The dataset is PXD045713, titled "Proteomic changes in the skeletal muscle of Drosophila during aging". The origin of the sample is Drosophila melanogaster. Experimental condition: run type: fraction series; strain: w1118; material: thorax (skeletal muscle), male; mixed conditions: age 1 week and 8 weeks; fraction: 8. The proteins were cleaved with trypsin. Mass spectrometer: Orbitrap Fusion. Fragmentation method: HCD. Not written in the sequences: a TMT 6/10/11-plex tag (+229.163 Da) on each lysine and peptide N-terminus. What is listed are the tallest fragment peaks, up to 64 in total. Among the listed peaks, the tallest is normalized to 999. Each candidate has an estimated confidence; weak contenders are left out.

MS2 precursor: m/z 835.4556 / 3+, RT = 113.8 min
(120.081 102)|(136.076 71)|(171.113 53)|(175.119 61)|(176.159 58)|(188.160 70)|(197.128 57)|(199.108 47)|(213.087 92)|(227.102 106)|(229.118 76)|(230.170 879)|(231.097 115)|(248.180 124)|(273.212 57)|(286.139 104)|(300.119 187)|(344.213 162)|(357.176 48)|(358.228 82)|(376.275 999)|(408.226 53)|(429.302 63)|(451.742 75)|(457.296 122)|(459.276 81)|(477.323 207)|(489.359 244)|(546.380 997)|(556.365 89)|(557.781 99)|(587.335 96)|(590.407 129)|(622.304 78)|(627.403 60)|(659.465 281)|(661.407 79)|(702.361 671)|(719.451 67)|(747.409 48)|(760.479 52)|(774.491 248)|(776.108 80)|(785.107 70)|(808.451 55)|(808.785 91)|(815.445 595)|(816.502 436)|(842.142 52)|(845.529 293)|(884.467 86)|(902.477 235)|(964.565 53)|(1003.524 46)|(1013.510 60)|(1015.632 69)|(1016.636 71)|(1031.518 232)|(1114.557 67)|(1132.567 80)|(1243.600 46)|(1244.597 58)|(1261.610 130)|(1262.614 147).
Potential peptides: {"QTQDISETELDGLADLGLK": "99%"}
PTMs: only the fixed ones
Calculated mass: 2503.3423 Da
Share of listed intensity explained: 70%
Stretches of unproven order: L10-D11, G12-L13
Marked peaks:
mz,ion
376.275,y1
546.380,y3
230.170,intact tag
702.361,b4
815.445,b5
845.529,y6
659.465,y4
774.491,y5
489.359,y2
902.477,b6
1031.518,b7
1262.614,b9+i
1261.610,b9
231.097,ET internal
286.139,LDG internal
587.335,b3
213.087,ET-H2O internal
884.467,b6-H2O
358.228,b1
459.276,b2
1132.567,b8
229.118,DI internal
1016.636,y8+i
1015.632,y8
1114.557,b8-H2O
1013.510,b7-H2O
1244.597,b9-H2O+i
171.113,GL internal
357.176,QDI internal
1003.524,a7
1243.600,b9-H2O